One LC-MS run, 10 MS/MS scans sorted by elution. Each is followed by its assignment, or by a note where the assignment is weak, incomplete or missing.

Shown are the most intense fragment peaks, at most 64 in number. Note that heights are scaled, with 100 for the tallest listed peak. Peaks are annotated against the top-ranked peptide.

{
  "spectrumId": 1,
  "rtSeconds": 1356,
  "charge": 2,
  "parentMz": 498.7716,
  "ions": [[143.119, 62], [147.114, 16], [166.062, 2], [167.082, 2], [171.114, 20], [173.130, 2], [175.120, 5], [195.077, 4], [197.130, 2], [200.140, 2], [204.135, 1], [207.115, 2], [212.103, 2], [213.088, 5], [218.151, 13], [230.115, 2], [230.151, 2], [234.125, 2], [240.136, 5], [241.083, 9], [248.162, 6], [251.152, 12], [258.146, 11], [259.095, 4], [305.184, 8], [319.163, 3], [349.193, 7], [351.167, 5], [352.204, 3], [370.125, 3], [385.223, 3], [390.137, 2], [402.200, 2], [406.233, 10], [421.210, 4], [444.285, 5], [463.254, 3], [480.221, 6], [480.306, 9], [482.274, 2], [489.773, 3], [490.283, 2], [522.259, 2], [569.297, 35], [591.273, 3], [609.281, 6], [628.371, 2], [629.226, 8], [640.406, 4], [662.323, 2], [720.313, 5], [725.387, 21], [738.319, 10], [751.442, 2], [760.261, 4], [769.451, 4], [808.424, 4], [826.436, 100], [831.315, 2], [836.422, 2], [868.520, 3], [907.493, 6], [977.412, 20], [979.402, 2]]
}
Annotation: [(147.114, "y1"), (218.151, "y2"), (305.184, "y3"), (406.233, "y4"), (569.297, "y5"), (725.387, "y6"), (826.436, "y7"), (463.254, "y8(2+)"), (171.114, "b2"), (200.140, "y2-18"), (808.424, "y7-18"), (907.493, "y8-18"), (143.119, "a2"), (489.773, "prec-18(2+)"), (230.151, "int(TK[Formyl]-28)"), (240.136, "int(TK[Formyl]-18)"), (258.146, "int(TK[Formyl])"), (421.210, "int(TK[Formyl]Y)"), (522.259, "int(TK[Formyl]YT)")]
Proposed sequence: AVTK[Formyl]YTSAK
Probability correct: 90%
Next best: none in contention
Calculated monoisotopic mass: 995.5288 Da | Intensity explained: 63% | Observed mass: 995.529 Da

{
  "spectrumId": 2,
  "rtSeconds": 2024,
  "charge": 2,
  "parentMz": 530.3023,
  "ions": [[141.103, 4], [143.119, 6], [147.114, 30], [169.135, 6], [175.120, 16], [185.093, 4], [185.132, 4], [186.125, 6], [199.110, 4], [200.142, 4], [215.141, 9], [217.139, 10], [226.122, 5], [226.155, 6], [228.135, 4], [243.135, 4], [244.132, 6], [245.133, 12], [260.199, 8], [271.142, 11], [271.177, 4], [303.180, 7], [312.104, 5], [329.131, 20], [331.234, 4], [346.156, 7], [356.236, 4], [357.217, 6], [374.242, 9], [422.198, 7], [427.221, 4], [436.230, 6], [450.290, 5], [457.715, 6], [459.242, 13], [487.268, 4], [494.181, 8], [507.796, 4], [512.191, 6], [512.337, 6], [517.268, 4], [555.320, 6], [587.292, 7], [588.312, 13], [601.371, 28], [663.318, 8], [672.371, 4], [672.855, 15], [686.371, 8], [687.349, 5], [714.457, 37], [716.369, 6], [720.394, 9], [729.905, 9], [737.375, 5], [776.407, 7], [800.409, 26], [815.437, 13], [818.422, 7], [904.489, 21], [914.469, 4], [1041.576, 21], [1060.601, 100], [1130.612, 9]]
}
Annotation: [(147.114, "y1"), (260.199, "y2"), (374.242, "y3"), (601.371, "y6"), (714.457, "y7"), (346.156, "b2"), (459.242, "b3"), (686.371, "b6"), (800.409, "b7"), (357.217, "y3-17"), (329.131, "b2-17"), (228.135, "int(AGV)"), (271.142, "int(GVN)")]
Proposed sequence: [Carbamidomethyl]-C[Carbamidomethyl]KIAGVNIK
Probability correct: 35%
Next best: C[Carbamidomethyl]K[Carbamidomethyl]IAGVNIK, 35%
Observed mass: 1058.590 Da

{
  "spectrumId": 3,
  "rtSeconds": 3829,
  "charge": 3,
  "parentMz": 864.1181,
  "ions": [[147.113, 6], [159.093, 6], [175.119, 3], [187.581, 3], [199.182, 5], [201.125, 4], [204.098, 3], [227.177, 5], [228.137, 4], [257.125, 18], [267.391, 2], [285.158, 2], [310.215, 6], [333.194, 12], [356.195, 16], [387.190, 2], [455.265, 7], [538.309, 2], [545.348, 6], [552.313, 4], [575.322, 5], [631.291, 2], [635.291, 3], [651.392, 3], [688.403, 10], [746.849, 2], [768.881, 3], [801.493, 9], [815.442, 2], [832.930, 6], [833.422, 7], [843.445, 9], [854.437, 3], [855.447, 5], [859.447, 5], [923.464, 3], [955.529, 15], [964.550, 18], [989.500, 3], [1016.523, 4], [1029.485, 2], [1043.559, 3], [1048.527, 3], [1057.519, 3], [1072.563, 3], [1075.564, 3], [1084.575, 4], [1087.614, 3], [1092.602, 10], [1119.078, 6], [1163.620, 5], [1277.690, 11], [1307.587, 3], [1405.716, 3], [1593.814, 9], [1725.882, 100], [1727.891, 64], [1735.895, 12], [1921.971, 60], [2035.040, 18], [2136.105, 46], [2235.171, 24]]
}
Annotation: [(147.113, "y1"), (333.194, "y2"), (545.348, "y4"), (955.529, "y8"), (1593.814, "y15"), (832.930, "y16(2+)"), (1735.895, "y17"), (1921.971, "y18"), (2035.040, "y19"), (2136.105, "y20"), (2235.171, "y21"), (257.125, "b3"), (356.195, "b4"), (455.265, "b5"), (859.447, "y17-18(2+)"), (651.392, "b7-18"), (201.125, "int(VT)"), (228.137, "int(QV)"), (285.158, "int(GQV)"), (159.093, "W immonium")]
Proposed sequence: AGQVVTIWAAGAGATH[Carbamidomethyl]SPPTDLVWK
Probability correct: 65%
Next best: none in contention
Observed mass: 2589.332 Da

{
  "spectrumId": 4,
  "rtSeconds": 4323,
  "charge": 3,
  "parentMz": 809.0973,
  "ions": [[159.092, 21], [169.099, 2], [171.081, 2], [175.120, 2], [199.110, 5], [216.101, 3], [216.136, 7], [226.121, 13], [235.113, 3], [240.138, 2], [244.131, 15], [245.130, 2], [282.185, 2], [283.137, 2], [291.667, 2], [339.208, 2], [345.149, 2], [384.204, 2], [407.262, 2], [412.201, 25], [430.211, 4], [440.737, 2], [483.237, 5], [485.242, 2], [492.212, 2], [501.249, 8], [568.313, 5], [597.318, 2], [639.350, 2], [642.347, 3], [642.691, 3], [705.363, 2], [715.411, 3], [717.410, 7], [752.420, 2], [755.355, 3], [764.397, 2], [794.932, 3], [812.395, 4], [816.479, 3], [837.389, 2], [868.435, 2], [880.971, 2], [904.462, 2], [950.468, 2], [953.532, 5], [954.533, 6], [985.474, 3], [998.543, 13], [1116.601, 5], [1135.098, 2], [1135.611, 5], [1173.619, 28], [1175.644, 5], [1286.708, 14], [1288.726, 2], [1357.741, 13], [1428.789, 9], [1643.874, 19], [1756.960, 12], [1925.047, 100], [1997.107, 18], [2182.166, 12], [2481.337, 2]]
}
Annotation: [(175.120, "y1"), (717.410, "y6"), (816.479, "y7"), (953.532, "y8"), (1116.601, "y9"), (1173.619, "y10"), (1286.708, "y11"), (1357.741, "y12"), (1428.789, "y13"), (1643.874, "y16"), (1756.960, "y17"), (1925.047, "y19"), (998.543, "y20(2+)"), (2182.166, "y21"), (1135.098, "y22(2+)"), (244.131, "b2"), (430.211, "b3"), (501.249, "b4"), (226.121, "b2-18"), (412.201, "b3-18"), (483.237, "b4-18"), (216.136, "a2"), (169.099, "int(AP)"), (216.101, "int(GSA)"), (240.138, "int(APA)"), (282.185, "int(PAL)"), (159.092, "W immonium"), (954.533, "y8 13C")]
Proposed sequence: [Carbamidomethyl]-VSWAPALGSAAALGYHVQFGPLR
Probability correct: 75%
Next best: none in contention
Observed mass: 2424.270 Da

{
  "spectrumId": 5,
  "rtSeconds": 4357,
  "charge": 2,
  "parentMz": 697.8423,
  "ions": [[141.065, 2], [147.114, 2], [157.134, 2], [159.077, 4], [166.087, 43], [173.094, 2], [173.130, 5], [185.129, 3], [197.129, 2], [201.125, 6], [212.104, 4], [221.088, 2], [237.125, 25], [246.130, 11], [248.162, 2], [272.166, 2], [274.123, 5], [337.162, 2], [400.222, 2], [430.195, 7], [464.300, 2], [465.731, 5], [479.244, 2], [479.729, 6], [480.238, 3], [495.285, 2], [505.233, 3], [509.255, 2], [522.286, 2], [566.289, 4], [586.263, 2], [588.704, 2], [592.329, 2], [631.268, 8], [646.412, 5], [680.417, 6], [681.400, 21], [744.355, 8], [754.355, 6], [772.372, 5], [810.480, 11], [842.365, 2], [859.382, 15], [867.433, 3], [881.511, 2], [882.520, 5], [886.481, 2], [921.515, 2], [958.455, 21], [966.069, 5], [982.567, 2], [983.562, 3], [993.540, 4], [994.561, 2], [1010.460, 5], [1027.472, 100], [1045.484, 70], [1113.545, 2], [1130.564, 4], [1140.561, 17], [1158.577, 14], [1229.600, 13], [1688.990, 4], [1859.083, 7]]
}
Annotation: [(166.087, "y1"), (237.125, "y2"), (274.123, "b2"), (631.268, "b5"), (744.355, "b6"), (859.382, "b7"), (430.195, "b7(2+)"), (958.455, "b8"), (479.729, "b8(2+)"), (1045.484, "b9"), (1158.577, "b10"), (1229.600, "b11"), (1027.472, "b9-18"), (1140.561, "b10-18"), (246.130, "a2"), (157.134, "int(LA-28)"), (173.130, "int(SL-28)"), (185.129, "int(LA)"), (201.125, "int(SL)")]
Proposed sequence: C[Carbamidomethyl]LGYHLDVSLAF
Probability correct: 99%
Next best: none in contention
Calculated monoisotopic mass: 1393.6700 Da | Intensity explained: 69% | Protein match: Complement component C9 (C9, P02748) | Protein positions: 380-391 | Observed mass: 1393.670 Da | Termini: one end was not made by the enzyme

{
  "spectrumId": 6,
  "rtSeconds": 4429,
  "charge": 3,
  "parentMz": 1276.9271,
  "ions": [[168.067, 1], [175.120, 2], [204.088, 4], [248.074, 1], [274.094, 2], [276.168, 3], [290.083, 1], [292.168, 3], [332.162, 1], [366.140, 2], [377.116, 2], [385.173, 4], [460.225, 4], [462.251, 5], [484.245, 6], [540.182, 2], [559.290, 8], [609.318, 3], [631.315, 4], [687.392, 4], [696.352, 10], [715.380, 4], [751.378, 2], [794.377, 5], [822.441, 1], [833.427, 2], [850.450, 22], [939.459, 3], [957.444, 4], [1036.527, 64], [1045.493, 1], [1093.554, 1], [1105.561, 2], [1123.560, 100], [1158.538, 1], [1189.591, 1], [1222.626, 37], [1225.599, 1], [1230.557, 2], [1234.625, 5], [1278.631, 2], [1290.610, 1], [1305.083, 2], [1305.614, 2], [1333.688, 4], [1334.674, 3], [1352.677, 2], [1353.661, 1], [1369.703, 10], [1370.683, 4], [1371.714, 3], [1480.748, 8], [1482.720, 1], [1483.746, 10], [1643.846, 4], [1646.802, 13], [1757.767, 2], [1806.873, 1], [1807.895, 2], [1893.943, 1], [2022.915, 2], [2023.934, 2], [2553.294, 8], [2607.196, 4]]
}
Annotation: [(175.120, "y1"), (276.168, "y2"), (462.251, "y3"), (609.318, "y4"), (696.352, "y5"), (939.459, "y7"), (1036.527, "y8"), (1123.560, "y9"), (1222.626, "y10"), (1369.703, "y11"), (1483.746, "y12"), (1646.802, "y13"), (2022.915, "y16"), (292.168, "b2"), (751.378, "b6"), (850.450, "b7"), (1105.561, "b10"), (1234.625, "b11"), (1333.688, "b12"), (1480.748, "b13"), (1643.846, "b14"), (1806.873, "b15"), (1893.943, "b16"), (1230.557, "b20(2+)"), (2607.196, "b21"), (1352.677, "y11-17"), (833.427, "b7-17"), (248.074, "int(SC[Carbamidomethyl])"), (290.083, "int(C[Carbamidomethyl]E)"), (332.162, "int(PFS)"), (377.116, "int(SC[Carbamidomethyl]E)"), (385.173, "int(PTGE)"), (460.225, "int(PFSQ)"), (484.245, "int(PTGEV)"), (540.182, "int(YSC[Carbamidomethyl]E)"), (559.290, "int(PFSQV)"), (631.315, "int(PTGEVF)"), (2023.934, "y16 13C")]
Proposed sequence: YKPFSQVPTGEVFYYSC[Carbamidomethyl]EYNFVSPSK[Formyl]SFWTR
Probability correct: 90%
Next best: none in contention
Calculated monoisotopic mass: 3827.7606 Da | Intensity explained: 85% | Observed mass: 3827.759 Da

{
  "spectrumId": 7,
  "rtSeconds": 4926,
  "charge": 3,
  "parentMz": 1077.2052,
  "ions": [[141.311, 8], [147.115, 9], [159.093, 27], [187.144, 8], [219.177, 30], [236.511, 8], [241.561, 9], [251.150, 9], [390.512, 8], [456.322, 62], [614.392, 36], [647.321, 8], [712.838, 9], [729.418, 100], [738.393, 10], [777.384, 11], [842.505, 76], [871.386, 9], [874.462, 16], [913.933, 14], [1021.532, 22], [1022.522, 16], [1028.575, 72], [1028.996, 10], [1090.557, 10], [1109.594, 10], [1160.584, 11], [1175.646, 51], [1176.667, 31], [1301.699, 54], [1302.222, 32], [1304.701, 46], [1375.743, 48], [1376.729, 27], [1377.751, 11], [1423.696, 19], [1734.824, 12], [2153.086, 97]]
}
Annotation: [(147.115, "y1"), (456.322, "y4"), (614.392, "y6"), (729.418, "y7"), (842.505, "y8"), (1028.575, "y9"), (1175.646, "y10"), (1304.701, "y11"), (1375.743, "y12"), (1021.532, "b9"), (1423.696, "b12"), (1090.557, "b10-18"), (251.150, "int(HI)"), (159.093, "W immonium")]
Proposed sequence: FPAPVHIC[Carbamidomethyl]VSWESSSGIAEFWIN[Deamidated]GTPLVK
Probability correct: 90%
Next best: none in contention
Calculated monoisotopic mass: 3228.5954 Da | Intensity explained: 56% | Protein match: Serum amyloid P-component (APCS, P02743) | Protein positions: 107-135 | Observed mass: 3228.594 Da

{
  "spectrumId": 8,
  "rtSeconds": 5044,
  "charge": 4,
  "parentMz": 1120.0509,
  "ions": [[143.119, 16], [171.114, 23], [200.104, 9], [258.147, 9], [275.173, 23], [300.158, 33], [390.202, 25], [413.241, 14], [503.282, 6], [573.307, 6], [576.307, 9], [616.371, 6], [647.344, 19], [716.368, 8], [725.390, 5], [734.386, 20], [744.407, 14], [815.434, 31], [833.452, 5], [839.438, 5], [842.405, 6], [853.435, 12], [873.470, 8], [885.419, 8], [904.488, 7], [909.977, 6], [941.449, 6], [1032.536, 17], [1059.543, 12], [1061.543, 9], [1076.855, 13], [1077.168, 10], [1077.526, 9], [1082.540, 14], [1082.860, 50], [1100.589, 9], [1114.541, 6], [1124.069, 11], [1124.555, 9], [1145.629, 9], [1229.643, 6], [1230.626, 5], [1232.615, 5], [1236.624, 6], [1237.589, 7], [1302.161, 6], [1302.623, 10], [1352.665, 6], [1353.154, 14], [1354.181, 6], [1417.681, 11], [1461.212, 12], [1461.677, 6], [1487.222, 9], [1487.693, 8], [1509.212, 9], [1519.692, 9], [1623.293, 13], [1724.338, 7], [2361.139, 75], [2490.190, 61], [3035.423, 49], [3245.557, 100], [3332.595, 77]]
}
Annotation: [(275.173, "y2"), (390.202, "y3"), (503.282, "y4"), (616.371, "y5"), (873.470, "y7"), (1230.626, "y10"), (853.435, "y14(2+)"), (909.977, "y15(2+)"), (2361.139, "y20"), (2490.190, "y21"), (1352.665, "y23(2+)"), (3035.423, "y26"), (3245.557, "y28"), (1623.293, "y28(2+)"), (3332.595, "y29"), (1077.526, "y38(4+)"), (171.114, "b2"), (300.158, "b3"), (413.241, "b4"), (576.307, "b5"), (647.344, "b6"), (734.386, "b7"), (833.452, "b8"), (904.488, "b9"), (1032.536, "b10"), (1145.629, "b11"), (258.147, "y2-17"), (1509.212, "y26-18(2+)"), (716.368, "b7-18"), (815.434, "b8-18"), (143.119, "a2"), (200.104, "int(AQ)")]
Proposed sequence: AVEIYASVAQLSPLDSETLENEANNIKM[Oxidation]EAEN[Deamidated]LEQLIDQK
Probability correct: 30%
Next best: AVEIYASVAQLSPLDSETLENEAN[Deamidated]NIKM[Oxidation]EAENLEQLIDQK, 25%; AVEIYASVAQLSPLDSETLENEANN[Deamidated]IKM[Oxidation]EAENLEQLIDQK, 25%
Observed mass: 4476.174 Da

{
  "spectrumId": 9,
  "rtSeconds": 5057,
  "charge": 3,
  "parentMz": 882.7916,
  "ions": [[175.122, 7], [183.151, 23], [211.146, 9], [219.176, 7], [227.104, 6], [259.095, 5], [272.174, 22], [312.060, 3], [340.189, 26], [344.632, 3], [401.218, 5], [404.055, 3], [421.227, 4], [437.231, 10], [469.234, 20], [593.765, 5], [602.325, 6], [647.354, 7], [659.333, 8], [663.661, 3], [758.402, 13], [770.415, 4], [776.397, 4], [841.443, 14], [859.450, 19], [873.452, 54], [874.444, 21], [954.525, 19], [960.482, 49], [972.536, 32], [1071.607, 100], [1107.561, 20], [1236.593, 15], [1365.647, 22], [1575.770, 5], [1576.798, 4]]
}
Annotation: [(175.122, "y1"), (272.174, "y2"), (401.218, "y3"), (647.354, "y5"), (776.397, "y6"), (873.452, "y7"), (437.231, "y7(2+)"), (960.482, "y8"), (1107.561, "y9"), (1236.593, "y10"), (1365.647, "y11"), (1575.770, "y13"), (659.333, "b5"), (758.402, "b6"), (859.450, "b7"), (972.536, "b8"), (1071.607, "b9"), (770.415, "b13(2+)"), (841.443, "b7-18"), (421.227, "b7-18(2+)"), (954.525, "b8-18"), (183.151, "int(PI-28)"), (211.146, "int(PI)"), (227.104, "int(PE)"), (259.095, "int(EE)"), (340.189, "int(PIE)"), (469.234, "int(PIEE)")]
Proposed sequence: [Carbamidomethyl]-FFLHGVTLVPIEEFSPEFVEPR
Probability correct: 55%
Next best: FFLH[Carbamidomethyl]GVTLVPIEEFSPEFVEPR, 15%
Observed mass: 2645.353 Da

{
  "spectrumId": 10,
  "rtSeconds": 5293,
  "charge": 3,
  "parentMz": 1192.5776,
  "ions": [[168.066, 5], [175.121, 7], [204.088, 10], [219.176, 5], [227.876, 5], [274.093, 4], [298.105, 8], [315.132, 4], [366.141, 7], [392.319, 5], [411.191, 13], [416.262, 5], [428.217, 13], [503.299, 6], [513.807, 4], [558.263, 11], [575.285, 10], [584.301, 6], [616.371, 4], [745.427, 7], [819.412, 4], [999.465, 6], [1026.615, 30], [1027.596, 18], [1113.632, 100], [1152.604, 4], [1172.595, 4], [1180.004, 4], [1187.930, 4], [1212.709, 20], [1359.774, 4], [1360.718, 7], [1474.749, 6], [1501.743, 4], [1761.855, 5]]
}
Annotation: [(175.121, "y1"), (416.262, "y4"), (503.299, "y5"), (616.371, "y6"), (745.427, "y7"), (1026.615, "y10"), (513.807, "y10(2+)"), (1113.632, "y11"), (1212.709, "y12"), (1359.774, "y13"), (1761.855, "y17"), (315.132, "b2"), (428.217, "b3"), (575.285, "b4"), (819.412, "b6"), (1172.595, "y22-17(2+)"), (298.105, "b2-17"), (411.191, "b3-17"), (558.263, "b4-17")]
Proposed sequence: [Carbamidomethyl]-QELFPFGPGQGDLELEDGDDFVSPALELSGALR
Probability correct: 35%
Next best: none in contention
Observed mass: 3574.711 Da

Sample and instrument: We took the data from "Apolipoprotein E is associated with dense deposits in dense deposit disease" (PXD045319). Taxonomy: Homo sapiens. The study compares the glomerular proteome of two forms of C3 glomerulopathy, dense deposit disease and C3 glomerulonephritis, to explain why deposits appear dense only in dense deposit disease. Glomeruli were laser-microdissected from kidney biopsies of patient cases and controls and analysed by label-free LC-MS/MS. FFPE kidney sections; glomeruli laser-microdissected, heat-extracted in Tris/zwittergent, reduced (TCEP), alkylated, trypsin/LysC digested; nanoLC C18 80-min gradient, DDA on Orbitrap Exploris 480 or Q Exactive HF. The digestion used trypsin.